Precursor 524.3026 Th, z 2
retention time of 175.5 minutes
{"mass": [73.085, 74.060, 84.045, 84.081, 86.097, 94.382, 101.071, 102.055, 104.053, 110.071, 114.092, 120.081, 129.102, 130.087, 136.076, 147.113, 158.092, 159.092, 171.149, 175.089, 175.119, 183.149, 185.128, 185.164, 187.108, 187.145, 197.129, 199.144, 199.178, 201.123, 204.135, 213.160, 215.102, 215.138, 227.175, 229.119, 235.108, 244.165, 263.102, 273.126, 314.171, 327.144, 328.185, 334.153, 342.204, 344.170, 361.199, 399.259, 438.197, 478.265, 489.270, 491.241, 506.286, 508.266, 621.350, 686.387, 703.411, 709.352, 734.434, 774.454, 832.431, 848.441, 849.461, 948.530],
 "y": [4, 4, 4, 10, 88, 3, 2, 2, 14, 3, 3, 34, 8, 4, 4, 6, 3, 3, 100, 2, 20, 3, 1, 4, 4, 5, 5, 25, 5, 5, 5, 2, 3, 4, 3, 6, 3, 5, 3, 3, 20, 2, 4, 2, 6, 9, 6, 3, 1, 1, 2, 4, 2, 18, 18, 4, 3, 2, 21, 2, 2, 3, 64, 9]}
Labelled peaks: 171.149 a2; 86.097 imm(L/I); 849.461 y6; 120.081 imm(F); 199.144 b2; 734.434 y5; 175.119 y1; 314.171 b3; 621.350 y4; 508.266 y3; 344.170 y2-17; 948.530 y7; 361.199 y2; 229.119 int. DL; 342.204 int. DLL; 201.123 int. DL-28; 491.241 y3-17; 187.108 int. VD-28; 328.185 int. VDL; 215.102 int. VD; 158.092 y1-17; 227.175 int. LL; 159.092 imm(W); 489.270 int. DLLF; 334.153 int. FW; 832.431 y6-17
Top hit: VVDLLFWR
Confidence: very strong
Competing matches: n/a
Molecular formula: C52H78N12O11 | Theoretical neutral mass: 1046.5913 Da | Precursor mass error: -0.6 ppm | Cleavages seen: 7 of 7 | Protein match: Reticulon (RTN4, H0Z9R5) | Protein positions: 978-985 | Neutral mass: 1046.591 Da | Residues whose order the peaks leave open: none

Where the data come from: Species sampled: Taeniopygia guttata. Sample conditions: run type: fraction series; extract: RIPA buffer protein extract, SDS-PAGE in-gel tryptic digest. enzyme=trypsin. Peptides were fragmented with HCD and the spectra were recorded on Q Exactive.